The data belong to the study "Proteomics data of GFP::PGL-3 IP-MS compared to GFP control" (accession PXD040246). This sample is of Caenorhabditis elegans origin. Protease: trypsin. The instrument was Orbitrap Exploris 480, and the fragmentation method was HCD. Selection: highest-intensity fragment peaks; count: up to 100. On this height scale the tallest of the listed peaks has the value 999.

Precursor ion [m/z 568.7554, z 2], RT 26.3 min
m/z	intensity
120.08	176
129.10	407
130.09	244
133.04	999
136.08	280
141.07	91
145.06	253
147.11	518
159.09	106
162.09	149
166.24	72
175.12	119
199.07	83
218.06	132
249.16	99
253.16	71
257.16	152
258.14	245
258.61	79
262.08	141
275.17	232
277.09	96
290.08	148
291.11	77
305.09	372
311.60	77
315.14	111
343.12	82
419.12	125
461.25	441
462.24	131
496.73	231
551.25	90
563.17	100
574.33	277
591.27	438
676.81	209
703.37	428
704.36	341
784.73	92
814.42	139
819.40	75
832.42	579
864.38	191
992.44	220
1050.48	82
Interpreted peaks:
| m/z | ion |
|---|---|
| 147.11 | y1 |
| 275.17 | y2 |
| 461.25 | y3 |
| 574.33 | y4 |
| 703.37 | y5 |
| 832.42 | y6 |
| 992.44 | y7 |
| 496.73 | y7++ |
| 145.06 | b2 |
| 305.09 | b3 |
| 563.17 | b5 |
| 129.10 | y1-H2O |
| 130.09 | y1-NH3 |
| 257.16 | y2-H2O |
| 258.14 | y2-NH3 |
| 814.42 | y6-H2O |
| 277.09 | a3 |
| 218.06 | GC[Carbamidomethyl] internal |
| 262.08 | C[Carbamidomethyl]E-CO internal |
| 290.08 | C[Carbamidomethyl]E internal |
| 315.14 | WQ internal |
| 419.12 | C[Carbamidomethyl]EE internal |
| 133.04 | Imm-C(cam) |
| 159.09 | Imm-W |
Peptide: SGC[Carbamidomethyl]EELWQK
Probability correct: 99%
Molecular formula: C48H73N13O17S | Theoretical neutral mass: 1135.4968 Da | Explained intensity: 68% | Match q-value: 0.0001 | Order taken from the database: S1-G2